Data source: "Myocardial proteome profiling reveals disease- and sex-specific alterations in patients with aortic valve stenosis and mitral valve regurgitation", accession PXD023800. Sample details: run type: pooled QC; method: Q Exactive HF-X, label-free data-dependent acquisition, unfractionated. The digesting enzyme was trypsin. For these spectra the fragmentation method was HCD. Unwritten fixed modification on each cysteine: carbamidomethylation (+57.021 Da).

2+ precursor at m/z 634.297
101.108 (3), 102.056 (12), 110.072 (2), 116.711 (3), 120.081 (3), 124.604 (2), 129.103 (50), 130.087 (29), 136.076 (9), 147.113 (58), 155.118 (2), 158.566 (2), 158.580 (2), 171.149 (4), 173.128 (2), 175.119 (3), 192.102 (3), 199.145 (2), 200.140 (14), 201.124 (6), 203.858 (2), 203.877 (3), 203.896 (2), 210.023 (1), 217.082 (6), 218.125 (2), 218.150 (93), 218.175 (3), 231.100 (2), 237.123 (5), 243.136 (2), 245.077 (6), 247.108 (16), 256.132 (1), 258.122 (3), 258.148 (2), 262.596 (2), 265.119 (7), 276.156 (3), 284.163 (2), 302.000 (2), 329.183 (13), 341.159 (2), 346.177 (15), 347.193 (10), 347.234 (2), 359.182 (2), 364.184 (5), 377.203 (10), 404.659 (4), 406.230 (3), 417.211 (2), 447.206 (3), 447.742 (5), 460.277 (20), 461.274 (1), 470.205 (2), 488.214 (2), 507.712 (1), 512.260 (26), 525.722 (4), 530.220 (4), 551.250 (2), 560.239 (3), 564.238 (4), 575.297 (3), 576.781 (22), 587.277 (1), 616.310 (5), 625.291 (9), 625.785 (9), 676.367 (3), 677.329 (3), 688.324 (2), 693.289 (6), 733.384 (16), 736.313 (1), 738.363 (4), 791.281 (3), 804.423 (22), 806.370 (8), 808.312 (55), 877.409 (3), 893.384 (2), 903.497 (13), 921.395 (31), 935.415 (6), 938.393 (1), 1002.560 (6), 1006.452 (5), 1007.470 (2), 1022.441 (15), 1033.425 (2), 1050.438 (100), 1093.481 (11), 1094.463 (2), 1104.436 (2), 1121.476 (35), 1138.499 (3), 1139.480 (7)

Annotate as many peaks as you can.
147.113: y1 | 218.150: y2 | 347.193: y3 | 460.277: y4 | 738.363: y6 | 447.742: y7++ | 512.260: y8++ | 576.781: y9++ | 245.077: b2 | 530.220: b4 | 693.289: b5 | 808.312: b6 | 404.659: b6++ | 921.395: b7 | 1050.438: b8 | 525.722: b8++ | 1121.476: b9 | 129.103: y1-H2O | 130.087: y1-NH3 | 200.140: y2-H2O | 201.124: y2-NH3 | 329.183: y3-H2O | 791.281: b6-NH3 | 217.082: a2 | 1022.441: a8 | 1093.481: a9 | 625.291: precursor-H2O++ | 625.785: precursor-NH3++ | 243.136: IE internal | 564.238: ERYD internal | 101.108: K immonium | 102.056: E immonium | 136.076: Y immonium

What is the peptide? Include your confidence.
- DEERYDIEAK [high]

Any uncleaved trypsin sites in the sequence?
Missed cleavages: 1; C-terminal to R4.